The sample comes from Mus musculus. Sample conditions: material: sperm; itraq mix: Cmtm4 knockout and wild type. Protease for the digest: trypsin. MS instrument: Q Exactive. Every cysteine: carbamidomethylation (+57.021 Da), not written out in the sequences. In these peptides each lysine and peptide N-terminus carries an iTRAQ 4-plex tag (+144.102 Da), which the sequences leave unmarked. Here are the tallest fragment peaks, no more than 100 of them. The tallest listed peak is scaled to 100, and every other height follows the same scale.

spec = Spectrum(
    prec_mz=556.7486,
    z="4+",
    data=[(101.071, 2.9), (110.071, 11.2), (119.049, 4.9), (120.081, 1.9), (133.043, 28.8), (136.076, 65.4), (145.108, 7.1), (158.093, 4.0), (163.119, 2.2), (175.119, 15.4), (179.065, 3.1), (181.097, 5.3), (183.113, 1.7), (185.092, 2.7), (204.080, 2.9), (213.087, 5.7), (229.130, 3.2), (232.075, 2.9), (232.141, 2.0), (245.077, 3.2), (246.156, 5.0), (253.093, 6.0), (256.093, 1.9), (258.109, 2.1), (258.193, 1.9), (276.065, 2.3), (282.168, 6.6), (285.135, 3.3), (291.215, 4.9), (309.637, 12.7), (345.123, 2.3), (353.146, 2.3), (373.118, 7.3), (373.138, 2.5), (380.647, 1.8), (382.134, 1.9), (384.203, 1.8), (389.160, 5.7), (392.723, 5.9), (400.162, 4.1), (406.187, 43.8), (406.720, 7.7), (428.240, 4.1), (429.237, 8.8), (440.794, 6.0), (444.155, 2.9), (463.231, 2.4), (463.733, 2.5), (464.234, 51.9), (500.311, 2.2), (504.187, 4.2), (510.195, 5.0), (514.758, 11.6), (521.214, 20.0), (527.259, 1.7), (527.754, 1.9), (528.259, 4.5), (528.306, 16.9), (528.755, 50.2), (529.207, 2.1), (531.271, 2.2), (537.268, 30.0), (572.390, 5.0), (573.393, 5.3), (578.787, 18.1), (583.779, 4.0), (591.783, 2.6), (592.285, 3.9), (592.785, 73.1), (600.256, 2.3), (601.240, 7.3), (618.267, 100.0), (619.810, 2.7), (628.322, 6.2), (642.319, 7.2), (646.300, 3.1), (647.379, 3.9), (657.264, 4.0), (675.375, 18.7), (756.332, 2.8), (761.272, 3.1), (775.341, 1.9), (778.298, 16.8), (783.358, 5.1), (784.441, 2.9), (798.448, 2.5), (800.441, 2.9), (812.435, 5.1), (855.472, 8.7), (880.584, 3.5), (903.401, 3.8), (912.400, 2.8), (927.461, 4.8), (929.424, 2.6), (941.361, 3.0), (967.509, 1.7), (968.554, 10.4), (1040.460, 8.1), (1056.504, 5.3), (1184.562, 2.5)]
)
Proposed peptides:
1. HFVFHDEQVYCPDCAR - 0.99
Mods: only the fixed ones; Theoretical neutral mass: 2222.9748 Da; Intensity explained: 77%; Bonds covered: 15 of 15; Source protein: Four and a half LIM domains 4 (Fhl4, Q8CDC8); Organism: Mus musculus; Precursor neutral mass: 2222.965 Da; Order taken from the database: none
Peak annotations:
175.119 y1
246.156 y2
406.187 y3
521.214 y4
618.267 y5
309.637 y5²⁺
778.298 y6
941.361 y7
282.168 b1
429.237 b2
528.306 b3
675.375 b4
812.435 b5
406.720 b5²⁺
927.461 b6
464.234 b6²⁺
1056.504 b7
528.755 b7²⁺
1184.562 b8
592.785 b8²⁺
642.319 b9²⁺
158.093 y1-NH3
229.130 y2-NH3
389.160 y3-NH3
504.187 y4-NH3
600.256 y5-H2O
601.240 y5-NH3
761.272 y6-NH3
380.647 y6-H2O²⁺
583.779 b8-H2O²⁺
500.311 a3
647.379 a4
784.441 a5
185.092 internal-PD-CO
204.080 internal-CA-CO
213.087 internal-PD
232.075 internal-CA
245.077 internal-DE
253.093 internal-HD
258.109 internal-EQ
276.065 internal-DC
285.135 internal-FH
373.118 internal-CPD
373.138 internal-DEQ
382.134 internal-HDE
384.203 internal-VFH
400.162 internal-FHD
444.155 internal-PDCA
510.195 internal-HDEQ
529.207 internal-FHDE
531.271 internal-FVFH
101.071 immonium Q
110.071 immonium H
120.081 immonium F
133.043 immonium C(cam)
136.076 immonium Y
145.108 tag ion